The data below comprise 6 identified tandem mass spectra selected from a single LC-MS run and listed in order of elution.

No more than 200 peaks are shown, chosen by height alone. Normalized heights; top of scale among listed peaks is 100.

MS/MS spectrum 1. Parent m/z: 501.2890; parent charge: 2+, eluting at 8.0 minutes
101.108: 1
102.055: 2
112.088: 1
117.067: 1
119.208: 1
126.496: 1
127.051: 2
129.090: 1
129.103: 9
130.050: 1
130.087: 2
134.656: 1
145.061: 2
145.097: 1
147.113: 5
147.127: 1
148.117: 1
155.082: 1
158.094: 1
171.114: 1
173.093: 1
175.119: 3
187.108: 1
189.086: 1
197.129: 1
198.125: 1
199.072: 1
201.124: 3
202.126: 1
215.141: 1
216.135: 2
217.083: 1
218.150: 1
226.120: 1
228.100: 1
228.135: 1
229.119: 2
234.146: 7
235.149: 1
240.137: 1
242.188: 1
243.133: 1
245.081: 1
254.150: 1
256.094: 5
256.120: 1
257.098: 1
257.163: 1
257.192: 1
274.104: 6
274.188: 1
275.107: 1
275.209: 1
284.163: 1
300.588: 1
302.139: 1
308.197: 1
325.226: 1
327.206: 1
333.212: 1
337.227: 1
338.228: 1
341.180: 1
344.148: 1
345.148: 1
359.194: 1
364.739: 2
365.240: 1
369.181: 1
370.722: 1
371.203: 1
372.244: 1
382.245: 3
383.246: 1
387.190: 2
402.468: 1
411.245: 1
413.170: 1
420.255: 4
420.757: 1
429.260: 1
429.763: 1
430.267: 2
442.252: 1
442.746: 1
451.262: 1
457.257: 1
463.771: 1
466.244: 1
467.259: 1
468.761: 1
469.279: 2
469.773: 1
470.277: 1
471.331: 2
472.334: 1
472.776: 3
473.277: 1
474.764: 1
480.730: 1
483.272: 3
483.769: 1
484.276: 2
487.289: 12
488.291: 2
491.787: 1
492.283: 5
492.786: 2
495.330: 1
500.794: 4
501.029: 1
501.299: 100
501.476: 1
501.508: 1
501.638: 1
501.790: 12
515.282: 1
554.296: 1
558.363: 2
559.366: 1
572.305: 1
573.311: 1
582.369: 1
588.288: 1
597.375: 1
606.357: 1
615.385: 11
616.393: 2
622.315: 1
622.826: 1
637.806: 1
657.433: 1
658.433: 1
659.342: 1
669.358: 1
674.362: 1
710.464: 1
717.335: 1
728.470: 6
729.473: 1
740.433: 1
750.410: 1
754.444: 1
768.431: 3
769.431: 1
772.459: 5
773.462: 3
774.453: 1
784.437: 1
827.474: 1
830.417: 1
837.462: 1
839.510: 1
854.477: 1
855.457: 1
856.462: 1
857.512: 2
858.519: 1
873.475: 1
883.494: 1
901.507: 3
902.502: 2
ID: GSEIKGPVSK
Probability correct: 99%
Next best: none found
Modifications: none
Monoisotopic mass: 1000.5553 Da
Protein match: Large ribosomal subunit protein uL14 (rpl14, Q6LXE3)
Annotation: 101.108 -> immonium K | 102.055 -> immonium E | 117.067 -> a_2 | 127.051 -> b_2-H2O | 129.103 -> y_1-H2O | 130.087 -> y_1-NH3 | 145.061 -> b_2 | 147.113 -> y_1 | 148.117 -> y_1 isotope | 155.082 -> internal GP | 187.108 -> internal VS | 189.086 -> internal SE-CO | 197.129 -> internal PV | 199.072 -> internal SE-H2O | 215.141 -> internal EI-CO | 216.135 -> y_2-H2O | 217.083 -> internal SE | 234.146 -> y_2 | 235.149 -> y_2 isotope | 242.188 -> internal IK | 243.133 -> internal EI | 254.150 -> internal GPV | 256.094 -> b_3-H2O | 257.098 -> b_3-H2O isotope | 274.104 -> b_3 | 275.107 -> b_3 isotope | 284.163 -> internal PVS | 308.197 -> y_6^2+ | 333.212 -> y_3 | 341.180 -> internal GPVS | 359.194 -> a_4 | 364.739 -> y_7^2+ | 365.240 -> y_7^2+ isotope | 369.181 -> b_4-H2O | 382.245 -> internal KGPV | 383.246 -> internal KGPV isotope | 387.190 -> b_4 | 420.255 -> y_8-H2O^2+ | 420.757 -> y_8-H2O^2+ isotope | 429.260 -> y_8^2+ | 429.763 -> y_8^2+ isotope | 430.267 -> y_4 | 463.771 -> y_9-H2O^2+ | 469.279 -> y_5-H2O | 472.776 -> y_9^2+ | 473.277 -> y_9^2+ isotope | 487.289 -> y_5 | 488.291 -> y_5 isotope | 492.283 -> precursor-H2O^2+ | 492.786 -> precursor-H2O^2+ isotope | 515.282 -> b_5 | 554.296 -> b_6-H2O | 572.305 -> b_6 | 573.311 -> b_6 isotope | 597.375 -> y_6-H2O | 615.385 -> y_6 | 616.393 -> y_6 isotope | 669.358 -> b_7 | 710.464 -> y_7-H2O | 728.470 -> y_7 | 729.473 -> y_7 isotope | 740.433 -> a_8 | 750.410 -> b_8-H2O | 768.431 -> b_8 | 769.431 -> b_8 isotope | 855.457 -> b_9 | 856.462 -> b_9 isotope | 857.512 -> y_8 | 858.519 -> y_8 isotope

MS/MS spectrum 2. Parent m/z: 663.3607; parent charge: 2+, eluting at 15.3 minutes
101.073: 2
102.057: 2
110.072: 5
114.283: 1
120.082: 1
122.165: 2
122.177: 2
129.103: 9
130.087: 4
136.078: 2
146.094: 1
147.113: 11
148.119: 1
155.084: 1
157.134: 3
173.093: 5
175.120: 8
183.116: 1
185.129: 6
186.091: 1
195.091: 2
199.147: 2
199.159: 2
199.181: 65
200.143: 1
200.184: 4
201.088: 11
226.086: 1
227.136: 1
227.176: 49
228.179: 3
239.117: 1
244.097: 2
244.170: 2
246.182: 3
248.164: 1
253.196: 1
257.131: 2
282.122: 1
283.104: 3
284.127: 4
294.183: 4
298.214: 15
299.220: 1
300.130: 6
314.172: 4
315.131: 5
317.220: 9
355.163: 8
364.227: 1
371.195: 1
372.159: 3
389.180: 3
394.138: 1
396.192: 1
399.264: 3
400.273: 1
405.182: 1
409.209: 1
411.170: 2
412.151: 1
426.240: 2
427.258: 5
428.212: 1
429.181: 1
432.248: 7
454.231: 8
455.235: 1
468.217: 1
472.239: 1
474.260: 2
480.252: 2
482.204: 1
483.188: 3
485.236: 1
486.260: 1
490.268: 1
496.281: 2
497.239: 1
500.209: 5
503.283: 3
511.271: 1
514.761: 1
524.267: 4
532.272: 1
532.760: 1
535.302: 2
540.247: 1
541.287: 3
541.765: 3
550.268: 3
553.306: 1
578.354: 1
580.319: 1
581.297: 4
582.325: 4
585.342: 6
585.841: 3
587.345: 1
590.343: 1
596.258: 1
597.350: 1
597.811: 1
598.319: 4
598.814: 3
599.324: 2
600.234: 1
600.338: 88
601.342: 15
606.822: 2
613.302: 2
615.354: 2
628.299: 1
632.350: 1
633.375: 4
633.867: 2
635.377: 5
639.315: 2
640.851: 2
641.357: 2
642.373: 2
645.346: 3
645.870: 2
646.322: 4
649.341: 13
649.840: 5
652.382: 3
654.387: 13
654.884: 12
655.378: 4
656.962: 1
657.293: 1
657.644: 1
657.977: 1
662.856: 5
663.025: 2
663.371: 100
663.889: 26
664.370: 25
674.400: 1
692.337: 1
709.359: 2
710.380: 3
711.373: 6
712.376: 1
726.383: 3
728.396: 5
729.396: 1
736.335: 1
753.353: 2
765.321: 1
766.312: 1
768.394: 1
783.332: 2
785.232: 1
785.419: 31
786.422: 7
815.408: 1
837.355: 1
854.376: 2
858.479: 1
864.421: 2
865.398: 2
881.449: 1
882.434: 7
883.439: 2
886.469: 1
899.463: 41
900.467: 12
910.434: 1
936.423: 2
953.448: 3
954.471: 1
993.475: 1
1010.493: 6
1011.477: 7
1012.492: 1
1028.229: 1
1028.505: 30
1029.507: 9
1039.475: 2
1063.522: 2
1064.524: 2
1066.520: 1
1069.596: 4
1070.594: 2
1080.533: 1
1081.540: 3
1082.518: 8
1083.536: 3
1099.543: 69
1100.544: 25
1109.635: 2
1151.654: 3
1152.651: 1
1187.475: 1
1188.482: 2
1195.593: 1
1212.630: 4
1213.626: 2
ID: LLAENGQPADAVK
Probability correct: 99%
Next best: none found
Modifications: none
Monoisotopic mass: 1324.6987 Da
Protein match: Tetratricopeptide repeat protein (DVU_1843, Q72AZ7)
Annotation: 101.073 -> immonium Q | 129.103 -> y_1-H2O | 130.087 -> y_1-NH3 | 147.113 -> y_1 | 148.119 -> y_1 isotope | 157.134 -> internal LA-CO | 173.093 -> internal AE-CO | 185.129 -> internal LA | 199.181 -> a_2 | 200.184 -> a_2 isotope | 201.088 -> internal AE | 227.176 -> b_2 | 228.179 -> b_2 isotope | 246.182 -> y_2 | 284.127 -> internal PAD | 298.214 -> b_3 | 299.220 -> b_3 isotope | 300.130 -> internal NGQ | 314.172 -> internal LAE | 315.131 -> internal AEN | 317.220 -> y_3 | 355.163 -> internal PADA | 399.264 -> a_4 | 427.258 -> b_4 | 432.248 -> y_4 | 454.231 -> internal PADAV | 455.235 -> internal PADAV isotope | 486.260 -> y_5-NH3 | 503.283 -> y_5 | 514.761 -> y_10^2+ | 541.765 -> y_11-NH3^2+ | 581.297 -> b_6-NH3 | 582.325 -> y_6-H2O | 597.811 -> y_12-H2O^2+ | 598.319 -> b_6 | 599.324 -> b_6 isotope | 600.338 -> y_6 | 601.342 -> y_6 isotope | 606.822 -> y_12^2+ | 709.359 -> b_7-NH3 | 710.380 -> y_7-H2O | 711.373 -> y_7-NH3 | 712.376 -> y_7-NH3 isotope | 726.383 -> b_7 | 728.396 -> y_7 | 729.396 -> y_7 isotope | 768.394 -> y_8-NH3 | 785.419 -> y_8 | 786.422 -> y_8 isotope | 881.449 -> y_9-H2O | 882.434 -> y_9-NH3 | 883.439 -> y_9-NH3 isotope | 899.463 -> y_9 | 900.467 -> y_9 isotope | 1010.493 -> y_10-H2O | 1011.477 -> y_10-NH3 | 1028.505 -> y_10 | 1029.507 -> y_10 isotope | 1080.533 -> b_11 | 1081.540 -> y_11-H2O | 1082.518 -> y_11-NH3 | 1099.543 -> y_11 | 1100.544 -> y_11 isotope | 1195.593 -> y_12-NH3 | 1212.630 -> y_12 | 1213.626 -> y_12 isotope

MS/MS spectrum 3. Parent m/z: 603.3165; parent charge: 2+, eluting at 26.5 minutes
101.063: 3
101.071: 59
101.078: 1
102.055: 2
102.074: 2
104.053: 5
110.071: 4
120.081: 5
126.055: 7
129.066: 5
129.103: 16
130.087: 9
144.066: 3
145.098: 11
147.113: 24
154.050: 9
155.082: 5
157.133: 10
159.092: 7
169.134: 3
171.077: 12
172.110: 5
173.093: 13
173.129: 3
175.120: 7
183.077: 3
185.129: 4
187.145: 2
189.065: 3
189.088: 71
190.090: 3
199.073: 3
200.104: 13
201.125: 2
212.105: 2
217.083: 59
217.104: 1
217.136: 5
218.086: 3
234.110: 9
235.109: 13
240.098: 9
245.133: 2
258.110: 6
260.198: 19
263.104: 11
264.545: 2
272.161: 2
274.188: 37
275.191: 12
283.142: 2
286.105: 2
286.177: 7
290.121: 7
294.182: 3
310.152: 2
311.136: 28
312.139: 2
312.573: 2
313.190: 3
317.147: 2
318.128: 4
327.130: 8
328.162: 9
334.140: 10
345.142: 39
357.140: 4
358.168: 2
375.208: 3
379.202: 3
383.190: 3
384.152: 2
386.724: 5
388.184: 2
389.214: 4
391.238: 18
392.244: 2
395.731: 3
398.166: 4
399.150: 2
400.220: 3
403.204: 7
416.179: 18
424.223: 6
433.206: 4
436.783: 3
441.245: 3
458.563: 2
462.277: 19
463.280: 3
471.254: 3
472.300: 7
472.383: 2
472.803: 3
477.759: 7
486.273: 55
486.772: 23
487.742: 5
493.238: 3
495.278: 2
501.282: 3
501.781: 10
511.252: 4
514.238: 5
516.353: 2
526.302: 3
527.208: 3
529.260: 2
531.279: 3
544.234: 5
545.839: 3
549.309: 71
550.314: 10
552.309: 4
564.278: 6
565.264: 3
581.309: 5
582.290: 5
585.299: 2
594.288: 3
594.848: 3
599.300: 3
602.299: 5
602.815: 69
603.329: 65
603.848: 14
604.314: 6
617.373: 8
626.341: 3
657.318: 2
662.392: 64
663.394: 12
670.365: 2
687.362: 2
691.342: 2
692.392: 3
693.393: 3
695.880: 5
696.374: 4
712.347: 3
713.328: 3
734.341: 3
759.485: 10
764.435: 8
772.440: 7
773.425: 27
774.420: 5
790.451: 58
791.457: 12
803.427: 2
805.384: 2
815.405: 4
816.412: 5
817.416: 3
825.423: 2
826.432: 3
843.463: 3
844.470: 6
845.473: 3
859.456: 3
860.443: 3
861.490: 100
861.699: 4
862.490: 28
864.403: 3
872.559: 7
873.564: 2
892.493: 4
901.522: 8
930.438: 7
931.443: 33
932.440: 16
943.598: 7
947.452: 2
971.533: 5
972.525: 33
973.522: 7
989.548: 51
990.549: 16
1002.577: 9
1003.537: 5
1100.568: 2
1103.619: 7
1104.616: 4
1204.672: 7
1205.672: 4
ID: SEQAQLSAMLK
Probability correct: 99%
Next best: none found
Modifications: none
Monoisotopic mass: 1204.6122 Da
Protein match: Alanine--tRNA ligase (alaS, P61700)
Annotation: 101.071 -> immonium Q | 102.055 -> immonium E | 102.074 -> immonium Q isotope | 104.053 -> immonium M | 129.103 -> y_1-H2O | 130.087 -> y_1-NH3 | 147.113 -> y_1 | 172.110 -> internal QA-CO | 173.129 -> internal LS-CO | 189.088 -> a_2 | 190.090 -> a_2 isotope | 199.073 -> b_2-H2O | 200.104 -> internal QA | 201.125 -> internal LS | 217.083 -> b_2 | 217.136 -> internal ML-CO | 218.086 -> b_2 isotope | 240.098 -> internal EQ-H2O | 245.133 -> internal ML | 258.110 -> internal EQ | 260.198 -> y_2 | 272.161 -> internal LSA | 313.190 -> internal AQL | 317.147 -> a_3 | 327.130 -> b_3-H2O | 328.162 -> internal QAQ | 345.142 -> b_3 | 386.724 -> y_7-H2O^2+ | 388.184 -> a_4 | 391.238 -> y_3 | 392.244 -> y_3 isotope | 395.731 -> y_7^2+ | 398.166 -> b_4-H2O | 399.150 -> b_4-NH3 | 400.220 -> internal AQLS | 403.204 -> internal LSAM | 416.179 -> b_4 | 441.245 -> internal QAQL | 462.277 -> y_4 | 463.280 -> y_4 isotope | 486.273 -> y_9-H2O^2+ | 486.772 -> y_9-H2O^2+ isotope | 495.278 -> y_9^2+ | 527.208 -> b_5-NH3 | 544.234 -> b_5 | 549.309 -> y_5 | 550.314 -> y_5 isotope | 657.318 -> b_6 | 662.392 -> y_6 | 663.394 -> y_6 isotope | 772.440 -> y_7-H2O | 773.425 -> y_7-NH3 | 790.451 -> y_7 | 791.457 -> y_7 isotope | 844.470 -> y_8-NH3 | 845.473 -> y_8-NH3 isotope | 861.490 -> y_8 | 862.490 -> y_8 isotope | 971.533 -> y_9-H2O | 972.525 -> y_9-NH3 | 973.522 -> y_9-NH3 isotope | 989.548 -> y_9 | 990.549 -> y_9 isotope
Probable co-eluting peptide: TAIMWTTTGNLTNVRK/3 at m/z 602.99, with 173.093 -> b_2 | 286.177 -> b_3 | 617.373 -> y_5 | 901.522 -> y_8 | 1002.577 -> y_9 | 1103.619 -> y_10 | 1204.672 -> y_11

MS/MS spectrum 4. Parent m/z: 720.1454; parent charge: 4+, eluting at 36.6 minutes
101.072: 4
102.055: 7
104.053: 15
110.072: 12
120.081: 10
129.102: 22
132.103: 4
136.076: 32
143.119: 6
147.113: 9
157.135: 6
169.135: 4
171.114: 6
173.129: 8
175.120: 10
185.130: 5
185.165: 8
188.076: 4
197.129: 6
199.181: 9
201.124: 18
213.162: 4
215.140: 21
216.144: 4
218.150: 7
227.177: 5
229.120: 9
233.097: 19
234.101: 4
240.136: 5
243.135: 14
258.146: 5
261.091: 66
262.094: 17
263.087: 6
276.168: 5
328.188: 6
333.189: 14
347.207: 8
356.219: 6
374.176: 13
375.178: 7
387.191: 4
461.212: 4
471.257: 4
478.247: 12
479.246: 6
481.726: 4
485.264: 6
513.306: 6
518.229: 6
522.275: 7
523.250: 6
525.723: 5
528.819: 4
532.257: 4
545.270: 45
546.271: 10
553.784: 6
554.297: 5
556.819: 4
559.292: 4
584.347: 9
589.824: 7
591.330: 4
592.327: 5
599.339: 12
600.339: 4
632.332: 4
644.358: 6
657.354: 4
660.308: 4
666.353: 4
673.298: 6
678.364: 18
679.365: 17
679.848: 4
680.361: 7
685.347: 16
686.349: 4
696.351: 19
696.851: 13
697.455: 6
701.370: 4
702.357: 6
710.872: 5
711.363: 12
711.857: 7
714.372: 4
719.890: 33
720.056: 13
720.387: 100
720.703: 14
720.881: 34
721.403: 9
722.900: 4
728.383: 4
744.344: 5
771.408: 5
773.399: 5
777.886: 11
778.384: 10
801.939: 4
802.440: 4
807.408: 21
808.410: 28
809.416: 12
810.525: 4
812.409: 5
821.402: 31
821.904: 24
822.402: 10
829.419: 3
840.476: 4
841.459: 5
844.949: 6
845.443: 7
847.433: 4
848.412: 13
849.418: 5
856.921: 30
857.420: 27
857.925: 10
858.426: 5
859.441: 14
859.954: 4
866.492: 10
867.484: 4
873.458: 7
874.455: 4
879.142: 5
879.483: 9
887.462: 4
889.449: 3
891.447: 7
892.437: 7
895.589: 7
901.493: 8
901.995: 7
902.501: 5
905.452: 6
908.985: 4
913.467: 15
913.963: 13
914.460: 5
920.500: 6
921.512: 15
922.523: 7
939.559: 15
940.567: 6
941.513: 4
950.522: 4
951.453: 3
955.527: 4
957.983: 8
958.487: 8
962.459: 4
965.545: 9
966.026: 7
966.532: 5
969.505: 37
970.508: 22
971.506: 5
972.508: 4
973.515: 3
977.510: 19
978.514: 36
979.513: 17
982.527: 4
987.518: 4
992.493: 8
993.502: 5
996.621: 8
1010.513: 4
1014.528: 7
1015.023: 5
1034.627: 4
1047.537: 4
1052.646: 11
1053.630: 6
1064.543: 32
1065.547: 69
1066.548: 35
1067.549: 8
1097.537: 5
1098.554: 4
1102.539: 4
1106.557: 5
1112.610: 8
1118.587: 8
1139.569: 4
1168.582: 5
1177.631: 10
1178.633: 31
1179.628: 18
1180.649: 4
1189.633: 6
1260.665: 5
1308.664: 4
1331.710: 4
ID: EILLAKDGVILASYGVEHPVLDPDTGR
Probability correct: 98%
Next best: none found
Modifications: none
Monoisotopic mass: 2876.5284 Da
Protein match: DNA-directed RNA polymerase subunit Rpo11 (rpo11, Q6M0K9)
Annotation: 102.055 -> a_1 | 110.072 -> immonium H | 136.076 -> immonium Y | 175.120 -> y_1 | 215.140 -> a_2 | 216.144 -> a_2 isotope | 243.135 -> b_2 | 328.188 -> internal VLD | 333.189 -> y_3 | 356.219 -> b_3 | 387.191 -> y_7^2+ | 545.270 -> y_5 | 546.271 -> y_5 isotope | 553.784 -> y_10^2+ | 696.351 -> y_13^2+ | 696.851 -> y_13^2+ isotope | 777.886 -> y_14^2+ | 778.384 -> y_14^2+ isotope | 821.402 -> y_15^2+ | 821.904 -> y_15^2+ isotope | 822.402 -> y_15^2+ 2nd isotope | 840.476 -> b_8 | 841.459 -> y_24^3+ | 848.412 -> y_16-NH3^2+ | 856.921 -> y_16^2+ | 857.420 -> y_16^2+ isotope | 857.925 -> y_16^2+ 2nd isotope | 858.426 -> y_16^2+ 3rd isotope | 879.142 -> y_25^3+ | 879.483 -> y_25^3+ isotope | 913.467 -> y_17^2+ | 913.963 -> y_17^2+ isotope | 914.460 -> y_17^2+ 2nd isotope | 939.559 -> b_9 | 940.567 -> b_9 isotope | 969.505 -> y_9 | 970.508 -> y_9 isotope | 971.506 -> y_9 2nd isotope | 972.508 -> y_9 3rd isotope | 1034.627 -> b_10-H2O | 1052.646 -> b_10 | 1106.557 -> y_10
Probable co-eluting peptide: MEISGLESIMATR/2 at m/z 719.36, with 261.091 -> b_2 | 276.168 -> y_2 | 347.207 -> y_3 | 374.176 -> b_3 | 461.212 -> b_4 | 478.247 -> y_4 | 518.229 -> b_5 | 591.330 -> y_5 | 678.364 -> y_6 | 807.408 -> y_7 | 977.510 -> y_9 | 1064.543 -> y_10 | 1177.631 -> y_11

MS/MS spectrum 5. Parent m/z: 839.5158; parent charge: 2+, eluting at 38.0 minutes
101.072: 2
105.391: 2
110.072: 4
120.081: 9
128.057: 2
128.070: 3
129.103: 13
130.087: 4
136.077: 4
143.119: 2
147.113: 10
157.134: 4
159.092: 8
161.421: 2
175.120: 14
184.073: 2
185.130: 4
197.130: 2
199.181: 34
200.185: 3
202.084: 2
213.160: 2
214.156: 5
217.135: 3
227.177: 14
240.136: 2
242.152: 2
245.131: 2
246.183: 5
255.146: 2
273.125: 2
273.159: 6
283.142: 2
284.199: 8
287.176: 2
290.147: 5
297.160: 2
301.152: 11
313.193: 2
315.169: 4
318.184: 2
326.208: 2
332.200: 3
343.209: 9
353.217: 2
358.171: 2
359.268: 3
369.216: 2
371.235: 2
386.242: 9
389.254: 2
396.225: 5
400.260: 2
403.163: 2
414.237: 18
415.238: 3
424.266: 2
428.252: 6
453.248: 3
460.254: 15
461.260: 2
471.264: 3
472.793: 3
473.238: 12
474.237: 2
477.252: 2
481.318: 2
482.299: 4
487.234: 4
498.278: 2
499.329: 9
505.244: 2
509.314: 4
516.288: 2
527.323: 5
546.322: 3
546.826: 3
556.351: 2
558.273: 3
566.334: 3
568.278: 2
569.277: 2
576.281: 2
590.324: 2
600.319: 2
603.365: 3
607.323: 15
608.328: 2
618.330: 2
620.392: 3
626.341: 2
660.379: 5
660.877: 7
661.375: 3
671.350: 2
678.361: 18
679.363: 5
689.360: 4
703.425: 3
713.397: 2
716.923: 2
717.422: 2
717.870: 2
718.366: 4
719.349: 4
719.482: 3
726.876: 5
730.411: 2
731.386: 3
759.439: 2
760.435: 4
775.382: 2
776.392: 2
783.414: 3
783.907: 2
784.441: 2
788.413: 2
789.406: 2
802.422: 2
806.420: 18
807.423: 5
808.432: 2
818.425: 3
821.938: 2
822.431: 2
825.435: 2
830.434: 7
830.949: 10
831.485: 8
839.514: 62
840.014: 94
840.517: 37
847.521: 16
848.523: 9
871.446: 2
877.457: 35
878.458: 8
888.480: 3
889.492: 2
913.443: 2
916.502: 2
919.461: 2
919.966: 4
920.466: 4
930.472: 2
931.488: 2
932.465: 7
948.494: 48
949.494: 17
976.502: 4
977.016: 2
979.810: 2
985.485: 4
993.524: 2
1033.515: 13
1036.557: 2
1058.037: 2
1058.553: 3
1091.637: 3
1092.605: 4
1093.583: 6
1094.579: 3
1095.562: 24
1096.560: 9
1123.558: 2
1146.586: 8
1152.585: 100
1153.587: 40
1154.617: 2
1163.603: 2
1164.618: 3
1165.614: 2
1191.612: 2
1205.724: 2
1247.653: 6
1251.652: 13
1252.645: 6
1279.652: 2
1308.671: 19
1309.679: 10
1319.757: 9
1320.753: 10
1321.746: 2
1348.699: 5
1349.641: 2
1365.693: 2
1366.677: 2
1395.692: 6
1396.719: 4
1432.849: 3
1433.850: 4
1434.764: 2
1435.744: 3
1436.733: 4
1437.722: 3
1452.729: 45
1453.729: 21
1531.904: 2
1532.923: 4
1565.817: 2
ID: RVGPPIVQPFIDLVK
Probability correct: 90%
Next best: none found
Modifications: none
Monoisotopic mass: 1676.9978 Da
Protein match: Hydrogenase, CooK subunit, selenocysteine-containing, putative (DVU_2287, Q729R2)
Annotation: 101.072 -> immonium Q | 120.081 -> immonium F | 129.103 -> y_1-H2O | 130.087 -> y_1-NH3 | 147.113 -> y_1 | 246.183 -> y_2 | 359.268 -> y_3 | 424.266 -> b_8^2+ | 472.793 -> b_9^2+ | 546.322 -> b_10^2+ | 546.826 -> b_10^2+ isotope | 603.365 -> b_6-NH3 | 620.392 -> b_6 | 660.379 -> b_12^2+ | 660.877 -> b_12^2+ isotope | 661.375 -> b_12^2+ 2nd isotope | 703.425 -> y_13-NH3^2+ | 716.923 -> b_13^2+ | 717.422 -> y_6-NH3 | 839.514 -> precursor^2+ | 840.014 -> precursor^2+ isotope | 840.517 -> precursor^2+ 2nd isotope | 847.521 -> b_8 | 848.523 -> b_8 isotope | 1091.637 -> b_10 | 1319.757 -> b_12 | 1320.753 -> b_12 isotope | 1321.746 -> b_12 2nd isotope | 1432.849 -> b_13 | 1433.850 -> b_13 isotope | 1531.904 -> b_14
Probable co-eluting peptide: IIGSGVGFAAQAFGIDR/2 at m/z 839.95, with 175.120 -> y_1 | 227.177 -> b_2 | 284.199 -> b_3 | 290.147 -> y_2 | 428.252 -> b_5 | 460.254 -> y_4 | 527.323 -> b_6 | 607.323 -> y_5 | 678.361 -> y_6 | 806.420 -> y_7 | 877.457 -> y_8 | 948.494 -> y_9 | 1095.562 -> y_10 | 1152.585 -> y_11 | 1251.652 -> y_12 | 1308.671 -> y_13 | 1452.729 -> y_15 | 1565.817 -> y_16

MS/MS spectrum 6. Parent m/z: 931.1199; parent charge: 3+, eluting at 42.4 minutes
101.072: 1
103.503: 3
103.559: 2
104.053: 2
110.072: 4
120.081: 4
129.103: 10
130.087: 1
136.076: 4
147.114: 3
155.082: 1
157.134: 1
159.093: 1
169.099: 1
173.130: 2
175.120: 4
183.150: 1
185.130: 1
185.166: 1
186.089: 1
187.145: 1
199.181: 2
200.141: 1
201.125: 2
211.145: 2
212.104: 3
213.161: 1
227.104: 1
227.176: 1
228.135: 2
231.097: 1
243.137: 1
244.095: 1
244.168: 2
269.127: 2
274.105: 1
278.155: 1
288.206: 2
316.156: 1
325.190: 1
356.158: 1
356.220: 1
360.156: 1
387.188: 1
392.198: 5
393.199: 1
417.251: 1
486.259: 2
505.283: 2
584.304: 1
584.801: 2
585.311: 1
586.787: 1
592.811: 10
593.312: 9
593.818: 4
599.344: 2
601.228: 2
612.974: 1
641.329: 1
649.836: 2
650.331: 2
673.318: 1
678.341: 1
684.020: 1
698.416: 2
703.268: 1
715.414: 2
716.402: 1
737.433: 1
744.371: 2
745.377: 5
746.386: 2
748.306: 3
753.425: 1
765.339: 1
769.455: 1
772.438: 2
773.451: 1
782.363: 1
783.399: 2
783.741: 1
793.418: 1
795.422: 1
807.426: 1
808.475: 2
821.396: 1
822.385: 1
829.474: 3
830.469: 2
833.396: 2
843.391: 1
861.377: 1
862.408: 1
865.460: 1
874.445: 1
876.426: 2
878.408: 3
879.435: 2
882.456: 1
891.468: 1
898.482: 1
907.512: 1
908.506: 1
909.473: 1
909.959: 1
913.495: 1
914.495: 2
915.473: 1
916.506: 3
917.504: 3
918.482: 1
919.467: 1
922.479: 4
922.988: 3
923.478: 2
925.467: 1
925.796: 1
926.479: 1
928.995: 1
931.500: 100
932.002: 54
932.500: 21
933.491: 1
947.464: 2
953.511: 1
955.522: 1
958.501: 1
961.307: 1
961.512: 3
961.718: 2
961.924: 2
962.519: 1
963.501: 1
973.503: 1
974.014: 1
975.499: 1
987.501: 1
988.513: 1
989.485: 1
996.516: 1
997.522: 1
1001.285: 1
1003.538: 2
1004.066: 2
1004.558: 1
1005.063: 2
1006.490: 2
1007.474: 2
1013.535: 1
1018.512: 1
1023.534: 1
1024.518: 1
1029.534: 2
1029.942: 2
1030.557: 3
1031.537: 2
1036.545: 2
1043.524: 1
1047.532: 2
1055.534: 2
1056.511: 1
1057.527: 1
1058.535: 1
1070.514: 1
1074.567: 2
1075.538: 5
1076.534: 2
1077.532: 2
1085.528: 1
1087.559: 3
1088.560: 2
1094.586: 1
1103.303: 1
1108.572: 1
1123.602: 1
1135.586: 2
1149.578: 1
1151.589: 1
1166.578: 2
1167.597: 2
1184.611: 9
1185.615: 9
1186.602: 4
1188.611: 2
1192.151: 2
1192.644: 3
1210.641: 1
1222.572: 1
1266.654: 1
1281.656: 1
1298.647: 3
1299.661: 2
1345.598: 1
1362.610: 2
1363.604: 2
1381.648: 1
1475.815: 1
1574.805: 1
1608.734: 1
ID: SGPFDNFLQTDASINPGNSGGPLINMK
Probability correct: 90%
Next best: none found
Modifications: none
Monoisotopic mass: 2790.3283 Da
Protein match: Probable periplasmic serine endoprotease DegP-like (DVU_1468, Q72C16)
Annotation: 101.072 -> immonium Q | 104.053 -> immonium M | 120.081 -> immonium F | 129.103 -> y_1-H2O | 130.087 -> y_1-NH3 | 147.114 -> y_1 | 212.104 -> internal GGP | 269.127 -> internal NPG | 274.105 -> internal DAS | 278.155 -> y_2 | 325.190 -> internal INP | 356.158 -> internal PGNS | 360.156 -> internal PFD | 387.188 -> internal DASI | 392.198 -> y_3 | 393.199 -> y_3 isotope | 505.283 -> y_4 | 584.304 -> y_12-NH3^2+ | 584.801 -> y_12-NH3^2+ isotope | 592.811 -> y_12^2+ | 593.312 -> y_12^2+ isotope | 593.818 -> y_12^2+ 2nd isotope | 601.228 -> b_6-NH3 | 641.329 -> y_13-NH3^2+ | 649.836 -> y_13^2+ | 715.414 -> y_6 | 748.306 -> b_7-NH3 | 772.438 -> y_7 | 829.474 -> y_8 | 861.377 -> b_8-NH3 | 878.408 -> b_8 | 898.482 -> y_9-H2O | 916.506 -> y_9 | 917.504 -> y_9 isotope | 1030.557 -> y_10 | 1070.514 -> y_11-NH3 | 1087.559 -> y_11 | 1088.560 -> y_11 isotope | 1135.586 -> y_22-H2O^2+ | 1167.597 -> y_12-NH3 | 1184.611 -> y_12 | 1185.615 -> y_12 isotope | 1281.656 -> y_13-NH3 | 1298.647 -> y_13 | 1299.661 -> y_13 isotope | 1362.610 -> b_13-H2O | 1363.604 -> b_13-H2O isotope

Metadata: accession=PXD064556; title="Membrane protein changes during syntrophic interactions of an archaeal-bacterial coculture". The study's record names Nitratidesulfovibrio vulgaris str. Hildenborough and Methanococcus maripaludis S2. Sample conditions: material: whole cells; medium: CCMA medium, anaerobic, 37 °C; time: stationary phase. The proteins had been digested by trypsin. How were the spectra acquired? On Orbitrap Exploris 480, using HCD.